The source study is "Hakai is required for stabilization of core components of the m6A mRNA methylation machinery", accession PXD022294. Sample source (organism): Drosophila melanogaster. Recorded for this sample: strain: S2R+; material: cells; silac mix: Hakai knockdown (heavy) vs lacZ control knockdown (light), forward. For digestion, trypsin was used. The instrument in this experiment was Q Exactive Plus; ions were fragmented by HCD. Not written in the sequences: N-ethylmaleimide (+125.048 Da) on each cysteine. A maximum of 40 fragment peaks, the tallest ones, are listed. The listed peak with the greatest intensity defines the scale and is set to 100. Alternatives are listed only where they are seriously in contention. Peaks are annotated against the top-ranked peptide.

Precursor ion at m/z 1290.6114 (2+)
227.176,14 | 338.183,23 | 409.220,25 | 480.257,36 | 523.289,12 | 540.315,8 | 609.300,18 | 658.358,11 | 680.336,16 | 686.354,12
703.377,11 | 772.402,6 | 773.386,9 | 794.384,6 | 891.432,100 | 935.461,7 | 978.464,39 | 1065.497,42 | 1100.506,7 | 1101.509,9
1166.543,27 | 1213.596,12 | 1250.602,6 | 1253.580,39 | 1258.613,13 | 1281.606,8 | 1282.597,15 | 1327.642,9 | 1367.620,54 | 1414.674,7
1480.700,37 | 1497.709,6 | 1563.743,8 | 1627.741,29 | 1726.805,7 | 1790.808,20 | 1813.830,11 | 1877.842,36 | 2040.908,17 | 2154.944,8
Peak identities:
338.183 y2+
409.220 y3+
480.257 y4+
609.300 y5+
680.336 y6+
794.384 y7+
891.432 y8+
978.464 y9+
1065.497 y10+
1166.543 y11+
1253.580 y12+
1367.620 y13+
1480.700 y14+
1627.741 y15+
1790.808 y16+
1877.842 y17+
2040.908 y18+
2154.944 y19+
227.176 b2+
540.315 b5+
703.377 b6+
1100.506 b9+
1213.596 b10+
1327.642 b11+
1414.674 b12+
1563.743 y15-CH4SO+
1726.805 y16-CH4SO+
1813.830 y17-CH4SO+
523.289 b5-NH3+
686.354 b6-NH3+
772.402 b7-H2O+
773.386 b7-NH3+
935.461 b8-H2O+
1497.709 b13-H2O+
1258.613 prec-CH4SO++
1281.606 prec-H2O++
1101.509 b9+ isotope
Likeliest peptide: LLAQNYSYM[Oxidation]LNSTSSPNAEAAYR (prob. 99%)
Formula: C111H170N30O39S
Precursor mass error: +4.7 ppm
Bonds covered: 19 of 22
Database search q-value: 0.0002
Species: Drosophila melanogaster
Observed mass: 2579.208 Da